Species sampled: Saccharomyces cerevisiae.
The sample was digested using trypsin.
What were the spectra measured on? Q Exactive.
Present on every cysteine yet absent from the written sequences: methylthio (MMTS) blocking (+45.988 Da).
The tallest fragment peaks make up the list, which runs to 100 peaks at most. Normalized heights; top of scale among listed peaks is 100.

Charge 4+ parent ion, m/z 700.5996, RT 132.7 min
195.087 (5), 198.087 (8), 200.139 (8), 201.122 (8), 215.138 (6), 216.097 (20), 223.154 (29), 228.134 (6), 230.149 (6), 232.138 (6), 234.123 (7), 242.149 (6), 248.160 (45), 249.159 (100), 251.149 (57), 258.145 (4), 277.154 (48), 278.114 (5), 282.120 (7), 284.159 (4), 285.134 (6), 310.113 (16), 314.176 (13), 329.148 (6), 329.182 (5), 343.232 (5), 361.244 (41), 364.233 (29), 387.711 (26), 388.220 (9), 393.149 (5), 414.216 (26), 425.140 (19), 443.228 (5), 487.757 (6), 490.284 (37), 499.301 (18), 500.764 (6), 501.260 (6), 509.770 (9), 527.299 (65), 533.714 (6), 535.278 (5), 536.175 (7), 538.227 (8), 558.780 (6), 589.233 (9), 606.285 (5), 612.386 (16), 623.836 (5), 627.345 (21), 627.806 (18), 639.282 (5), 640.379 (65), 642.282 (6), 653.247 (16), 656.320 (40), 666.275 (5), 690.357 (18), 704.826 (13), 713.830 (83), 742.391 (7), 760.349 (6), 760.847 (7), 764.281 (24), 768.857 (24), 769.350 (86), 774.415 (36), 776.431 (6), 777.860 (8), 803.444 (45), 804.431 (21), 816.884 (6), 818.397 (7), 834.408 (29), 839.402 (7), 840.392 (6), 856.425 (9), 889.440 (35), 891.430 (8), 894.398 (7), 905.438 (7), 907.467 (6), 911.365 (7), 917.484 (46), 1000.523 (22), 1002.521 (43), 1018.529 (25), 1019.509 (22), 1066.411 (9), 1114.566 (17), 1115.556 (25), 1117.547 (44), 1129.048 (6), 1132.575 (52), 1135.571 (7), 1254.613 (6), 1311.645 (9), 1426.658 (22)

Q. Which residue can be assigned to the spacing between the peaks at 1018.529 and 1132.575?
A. Peak-to-peak difference 114.046; matches asparagine (N), residue mass 114.043.

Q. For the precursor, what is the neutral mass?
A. It comes to 2798.369 Da, via (m/z − 1.00728) × 4.

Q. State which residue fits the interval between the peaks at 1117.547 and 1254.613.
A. The residue matching the gap of 137.066 is histidine (H), residue mass 137.059.

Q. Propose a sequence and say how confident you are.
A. {"LYLHLYNTNLQN(+0.98)GHDLDFHELTK": "99%"}

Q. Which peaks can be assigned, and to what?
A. 248.160 [y2+], 361.244 [y3+], 490.284 [y4+], 627.345 [y5+], 314.176 [y5++], 774.415 [y6+], 387.711 [y6++], 889.440 [y7+], 1002.521 [y8+], 1117.547 [y9+], 1254.613 [y10+], 627.806 [y10++], 1311.645 [y11+], 656.320 [y11++], 1426.658 [y12+], 713.830 [y12++], 777.860 [y13++], 834.408 [y14++], 891.430 [y15++], 277.154 [b2+], 527.299 [b4+], 640.379 [b5+], 803.444 [b6+], 917.484 [b7+], 1018.529 [b8+], 509.770 [b8++], 1132.575 [b9+], 230.149 [y2-H2O+], 343.232 [y3-H2O+], 704.826 [y12-H2O++], 768.857 [y13-H2O++], 769.350 [y13-NH3++], 1000.523 [b8-H2O+], 500.764 [b8-H2O++], 501.260 [b8-NH3++], 1114.566 [b9-H2O+], 1115.556 [b9-NH3+], 249.159 [a2+], 499.301 [a4+], 612.386 [a5+], 195.087 [internal GH], 198.087 [internal NT-H2O], 200.139 [internal NL-CO], 215.138 [internal LT], 216.097 [internal NT], 223.154 [internal LH-CO], 228.134 [internal NL], 242.149 [internal LQ], 251.149 [internal LH], 278.114 [internal YN], 285.134 [internal FH], 310.113 [internal N(+0.98)GH], 329.182 [internal TNL], 364.233 [internal LHL], 425.140 [internal N(+0.98)GHD]

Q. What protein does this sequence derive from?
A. Glutamine--fructose-6-phosphate aminotransferase [isomerizing] (GFA1, P14742), residues 147 to 169.

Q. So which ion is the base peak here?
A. That peak, m/z 249.159, is a2+: the first 2 residues (LY), charge 1+, minus CO.

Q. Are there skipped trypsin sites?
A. None present.